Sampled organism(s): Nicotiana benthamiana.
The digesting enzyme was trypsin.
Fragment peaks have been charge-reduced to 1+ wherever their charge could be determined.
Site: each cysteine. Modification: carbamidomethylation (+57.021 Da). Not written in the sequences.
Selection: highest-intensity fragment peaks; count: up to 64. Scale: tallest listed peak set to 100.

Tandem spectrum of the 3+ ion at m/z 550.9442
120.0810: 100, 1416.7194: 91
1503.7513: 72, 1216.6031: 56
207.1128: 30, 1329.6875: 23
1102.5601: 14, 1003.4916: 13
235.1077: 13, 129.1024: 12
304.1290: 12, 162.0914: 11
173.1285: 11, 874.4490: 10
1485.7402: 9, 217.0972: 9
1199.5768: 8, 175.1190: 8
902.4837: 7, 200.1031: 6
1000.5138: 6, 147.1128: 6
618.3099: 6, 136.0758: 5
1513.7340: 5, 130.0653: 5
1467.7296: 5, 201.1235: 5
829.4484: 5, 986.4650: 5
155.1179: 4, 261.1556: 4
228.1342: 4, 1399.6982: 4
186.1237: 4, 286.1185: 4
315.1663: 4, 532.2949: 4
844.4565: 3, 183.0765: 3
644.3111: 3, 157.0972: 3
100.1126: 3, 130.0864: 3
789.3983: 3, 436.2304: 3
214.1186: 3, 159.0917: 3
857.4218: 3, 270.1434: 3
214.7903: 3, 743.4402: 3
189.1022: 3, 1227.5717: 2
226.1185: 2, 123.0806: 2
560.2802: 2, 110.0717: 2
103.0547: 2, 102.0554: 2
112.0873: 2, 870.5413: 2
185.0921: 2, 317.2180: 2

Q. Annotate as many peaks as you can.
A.
ion	m/z
immonium F	120.0810
y12	1416.7194
y13	1503.7513
y10	1216.6031
a2	207.1128
y11	1329.6875
y9	1102.5601
y8	1003.4916
b2	235.1077
b3-H2O	304.1290
internal SI-CO	173.1285
y7	874.4490
y13-H2O	1485.7402
b2-H2O	217.0972
y10-NH3	1199.5768
y1	175.1190
internal SI	201.1235
y8-NH3	986.4650
internal IN	228.1342
y12-NH3	1399.6982
internal NV-CO	186.1237
internal SIN	315.1663
y4	532.2949
y5-NH3	644.3111
internal NV	214.1186
y7-NH3	857.4218
immonium E	102.0554
immonium R-NH3	112.0873

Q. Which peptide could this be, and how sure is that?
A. FSSINVENVESNRR
Posterior probability: 0.99

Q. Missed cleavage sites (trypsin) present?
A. The peptide has 1, after R13.

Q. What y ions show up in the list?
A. y1, y4, y7, y8, y9, y10, y11, y12 and y13.

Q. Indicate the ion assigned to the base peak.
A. The peak at m/z 120.0810 is assigned to immonium F, which represents the immonium ion of phenylalanine.

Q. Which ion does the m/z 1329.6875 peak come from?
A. The identity of the m/z 1329.6875 peak is y11: the last 11 residues (INVENVESNRR), charge 1+.